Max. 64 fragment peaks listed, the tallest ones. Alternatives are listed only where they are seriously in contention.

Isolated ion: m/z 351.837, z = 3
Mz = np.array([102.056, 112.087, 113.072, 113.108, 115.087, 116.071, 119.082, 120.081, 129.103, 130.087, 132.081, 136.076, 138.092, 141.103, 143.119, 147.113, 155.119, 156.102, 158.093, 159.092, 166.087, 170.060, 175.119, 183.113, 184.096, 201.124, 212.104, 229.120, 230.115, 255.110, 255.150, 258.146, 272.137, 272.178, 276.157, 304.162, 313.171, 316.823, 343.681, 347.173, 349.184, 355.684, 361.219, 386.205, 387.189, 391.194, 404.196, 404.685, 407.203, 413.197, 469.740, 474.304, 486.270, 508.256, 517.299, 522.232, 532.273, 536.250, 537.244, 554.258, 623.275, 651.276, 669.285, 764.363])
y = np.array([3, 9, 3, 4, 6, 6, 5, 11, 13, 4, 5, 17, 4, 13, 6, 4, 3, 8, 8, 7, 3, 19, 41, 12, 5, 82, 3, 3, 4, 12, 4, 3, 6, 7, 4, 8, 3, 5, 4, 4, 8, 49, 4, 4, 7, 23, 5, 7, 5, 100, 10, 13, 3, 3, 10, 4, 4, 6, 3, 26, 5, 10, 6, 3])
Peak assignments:
- 175.119: y1 +R
- 304.162: y2 +E
- 391.194: y3 +S
- 554.258: y4 +Y
- 355.684: y5++ +R
- 413.197: y6++ +D
- 469.740: y7++ +L
- 229.120: b2 +DL
- 158.093: y1-NH3
- 536.250: y4-H2O
- 347.173: y5-NH3++
- 404.196: y6-H2O++
- 404.685: y6-NH3++
- 201.124: a2
- 272.137: int DR
- 407.203: int RYS
- 522.232: int DRYS
- 102.056: immonium E
- 112.087: immonium R-NH3
- 136.076: immonium Y
Rank 1: DLDRYSER (confidence 99%)
Modifications: none | Formula: C43H68N14O17 | Bonds covered: 7 of 7 | Observed mass: 1052.489 Da

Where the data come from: Taxonomy: Homo sapiens. The sample: material: cell line; strain: PEO1. Proteolytic enzyme: trypsin. MS2 fragmentation method: HCD.